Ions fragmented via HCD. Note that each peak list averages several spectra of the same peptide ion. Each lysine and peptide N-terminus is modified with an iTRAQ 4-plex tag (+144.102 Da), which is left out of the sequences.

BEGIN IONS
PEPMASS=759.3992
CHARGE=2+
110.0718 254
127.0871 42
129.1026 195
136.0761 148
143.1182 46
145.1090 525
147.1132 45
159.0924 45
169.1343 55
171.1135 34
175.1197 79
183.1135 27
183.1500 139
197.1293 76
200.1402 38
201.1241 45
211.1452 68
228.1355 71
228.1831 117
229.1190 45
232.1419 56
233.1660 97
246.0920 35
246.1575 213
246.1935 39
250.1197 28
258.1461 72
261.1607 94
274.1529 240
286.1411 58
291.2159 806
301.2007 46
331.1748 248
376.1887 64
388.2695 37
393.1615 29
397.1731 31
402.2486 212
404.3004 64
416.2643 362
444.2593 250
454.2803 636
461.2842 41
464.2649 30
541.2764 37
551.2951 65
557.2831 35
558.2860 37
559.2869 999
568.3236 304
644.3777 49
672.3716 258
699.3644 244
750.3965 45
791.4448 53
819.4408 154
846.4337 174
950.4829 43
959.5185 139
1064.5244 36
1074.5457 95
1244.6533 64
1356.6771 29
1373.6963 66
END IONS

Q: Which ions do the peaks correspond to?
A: 291.2159 -> y1; 454.2803 -> y2; 568.3236 -> y3; 699.3644 -> y4; 846.4337 -> y5; 959.5185 -> y6; 1074.5457 -> y7; 1244.6533 -> y9; 274.1529 -> b1; 331.1748 -> b2; 444.2593 -> b3; 559.2869 -> b4; 672.3716 -> b5; 819.4408 -> b6; 950.4829 -> b7; 1064.5244 -> b8; 551.2951 -> y3-17; 541.2764 -> b4-18; 246.1575 -> a1; 416.2643 -> a3; 644.3777 -> a5; 791.4448 -> a6; 750.3965 -> p-18^2+; 143.1182 -> GI-28 internal; 171.1135 -> GI internal; 201.1241 -> ID-28 internal; 229.1190 -> ID internal; 233.1660 -> LF-28 internal; 246.0920 -> MN internal; 261.1607 -> LF internal; 286.1411 -> GID internal; 376.1887 -> DLF internal; 393.1615 -> FMN internal; 136.0761 -> Imm-Y; 145.1090 -> whole tag

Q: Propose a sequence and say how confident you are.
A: EGIDLFMNYK
Assignment confidence: 0.99

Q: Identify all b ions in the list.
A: b1, b2, b3, b4, b5, b6, b7 and b8.